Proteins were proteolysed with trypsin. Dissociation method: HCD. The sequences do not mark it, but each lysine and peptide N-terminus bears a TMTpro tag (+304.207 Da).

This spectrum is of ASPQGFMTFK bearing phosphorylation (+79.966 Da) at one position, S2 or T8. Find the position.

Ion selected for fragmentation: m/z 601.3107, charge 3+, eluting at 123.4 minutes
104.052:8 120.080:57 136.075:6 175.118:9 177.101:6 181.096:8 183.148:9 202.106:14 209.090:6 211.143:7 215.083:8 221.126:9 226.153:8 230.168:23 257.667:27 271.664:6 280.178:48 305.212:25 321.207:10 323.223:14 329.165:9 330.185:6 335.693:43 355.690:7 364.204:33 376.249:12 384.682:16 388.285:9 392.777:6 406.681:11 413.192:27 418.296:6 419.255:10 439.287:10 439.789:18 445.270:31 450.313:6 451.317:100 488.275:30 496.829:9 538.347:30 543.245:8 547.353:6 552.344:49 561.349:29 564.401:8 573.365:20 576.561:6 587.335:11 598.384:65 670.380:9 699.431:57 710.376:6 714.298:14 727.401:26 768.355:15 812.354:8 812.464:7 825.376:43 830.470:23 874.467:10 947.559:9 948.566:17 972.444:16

The modification is assigned to S2: AS(ph)PQGFMTFK. The evidence from y3 at 699.431, b5 at 825.376 and y4 at 830.470 fits S2 and not T8.

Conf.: 99%
Peak assignments: 451.317 -> y1 | 598.384 -> y2 | 699.431 -> y3 | 830.470 -> y4 | 376.249 -> b1 | 543.245 -> b2 | 768.355 -> b4 | 825.376 -> b5 | 972.444 -> b6 | 812.464 -> y4-H2O | 445.270 -> b2-H3PO4 | 670.380 -> b4-H3PO4 | 727.401 -> b5-H3PO4 | 874.467 -> b6-H3PO4 | 104.052 -> immonium M | 120.080 -> immonium F | 305.212 -> cleaved tag